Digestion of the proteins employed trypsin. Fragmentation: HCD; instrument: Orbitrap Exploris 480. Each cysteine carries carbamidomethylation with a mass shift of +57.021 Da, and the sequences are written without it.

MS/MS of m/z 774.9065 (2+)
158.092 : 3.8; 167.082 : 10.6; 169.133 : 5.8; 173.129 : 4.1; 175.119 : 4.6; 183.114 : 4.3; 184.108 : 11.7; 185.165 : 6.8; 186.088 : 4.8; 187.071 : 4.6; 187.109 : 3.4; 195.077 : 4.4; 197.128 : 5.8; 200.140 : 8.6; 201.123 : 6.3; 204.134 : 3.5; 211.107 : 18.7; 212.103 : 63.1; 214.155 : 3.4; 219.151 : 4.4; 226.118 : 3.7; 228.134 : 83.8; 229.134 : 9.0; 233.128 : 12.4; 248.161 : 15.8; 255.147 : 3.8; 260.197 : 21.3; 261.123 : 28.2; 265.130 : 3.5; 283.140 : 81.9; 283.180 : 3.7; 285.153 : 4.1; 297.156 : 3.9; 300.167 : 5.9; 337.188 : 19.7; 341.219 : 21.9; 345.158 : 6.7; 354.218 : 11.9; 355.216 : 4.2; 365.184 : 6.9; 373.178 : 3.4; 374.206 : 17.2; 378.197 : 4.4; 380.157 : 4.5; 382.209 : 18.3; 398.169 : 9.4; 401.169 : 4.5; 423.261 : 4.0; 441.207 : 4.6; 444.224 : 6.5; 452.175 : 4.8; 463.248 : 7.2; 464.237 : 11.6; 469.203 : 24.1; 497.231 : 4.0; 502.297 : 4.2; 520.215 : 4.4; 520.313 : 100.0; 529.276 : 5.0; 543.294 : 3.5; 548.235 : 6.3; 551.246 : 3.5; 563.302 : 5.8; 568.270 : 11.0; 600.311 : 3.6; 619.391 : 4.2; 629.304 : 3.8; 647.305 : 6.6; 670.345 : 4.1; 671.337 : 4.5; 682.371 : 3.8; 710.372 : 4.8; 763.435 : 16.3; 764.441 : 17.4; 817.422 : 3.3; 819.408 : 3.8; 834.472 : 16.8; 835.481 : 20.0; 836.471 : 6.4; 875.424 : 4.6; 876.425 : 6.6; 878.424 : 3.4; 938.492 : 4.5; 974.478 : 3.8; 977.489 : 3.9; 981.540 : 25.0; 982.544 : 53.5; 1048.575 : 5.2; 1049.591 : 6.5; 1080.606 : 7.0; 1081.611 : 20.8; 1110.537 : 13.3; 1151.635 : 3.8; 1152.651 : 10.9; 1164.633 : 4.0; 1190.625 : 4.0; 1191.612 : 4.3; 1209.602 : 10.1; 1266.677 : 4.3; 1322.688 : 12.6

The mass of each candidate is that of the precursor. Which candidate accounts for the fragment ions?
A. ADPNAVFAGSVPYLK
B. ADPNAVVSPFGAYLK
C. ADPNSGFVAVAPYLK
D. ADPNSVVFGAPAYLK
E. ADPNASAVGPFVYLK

A - ADPNAVFAGSVPYLK.

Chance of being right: 99%
Fragment annotation: b(2) (187.071), y(2) (260.197), int(PNA) (283.140), int(PYL) (374.206), b(4)-H2O (380.157), int(PNAV) (382.209), b(4) (398.169), y(3) (423.261), a(5) (441.207), b(5)-NH3 (452.175), b(5) (469.203), y(4) (520.313), int(PNAVF) (529.276), b(6)-NH3 (551.246), b(6) (568.270), int(PNAVFA) (600.311), y(7) (763.435), y(8) (834.472), y(9) (981.540), y(10) (1080.606)